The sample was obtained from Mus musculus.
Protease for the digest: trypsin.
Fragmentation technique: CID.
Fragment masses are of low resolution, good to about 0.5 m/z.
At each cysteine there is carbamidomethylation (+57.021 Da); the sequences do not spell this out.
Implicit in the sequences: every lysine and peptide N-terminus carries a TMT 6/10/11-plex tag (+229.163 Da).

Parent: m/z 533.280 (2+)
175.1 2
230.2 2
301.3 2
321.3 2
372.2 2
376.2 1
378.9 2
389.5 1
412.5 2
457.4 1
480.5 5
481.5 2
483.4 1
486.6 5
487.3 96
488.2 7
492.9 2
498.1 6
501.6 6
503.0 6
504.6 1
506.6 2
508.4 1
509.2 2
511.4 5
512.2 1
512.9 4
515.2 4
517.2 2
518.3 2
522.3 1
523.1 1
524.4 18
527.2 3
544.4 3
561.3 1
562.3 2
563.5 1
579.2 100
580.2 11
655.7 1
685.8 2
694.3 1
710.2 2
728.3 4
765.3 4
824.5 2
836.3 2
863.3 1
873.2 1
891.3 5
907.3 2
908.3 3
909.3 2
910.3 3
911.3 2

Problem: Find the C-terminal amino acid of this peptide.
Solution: R, that is, arginine.

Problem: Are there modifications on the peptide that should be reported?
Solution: No modification to report.

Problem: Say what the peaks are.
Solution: 175.1 y1 +R | 579.2 y5 | 765.3 y7 +AD | 487.3 b3 +AAD | 544.4 b4 +G | 728.3 b6 +PS | 891.3 b7 +Y | 562.3 y5-NH3 | 524.4 parent-H2O++ | 488.2 b3 isotope | 580.2 y5 isotope

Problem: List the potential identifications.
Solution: AADGPSYR
Probability correct: 99%

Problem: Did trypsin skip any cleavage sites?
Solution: There are none.

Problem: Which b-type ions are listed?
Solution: b3, b4, b6 and b7.

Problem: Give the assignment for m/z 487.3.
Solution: Identity of m/z 487.3: b3 - the first 3 residues (AAD), charge 1+.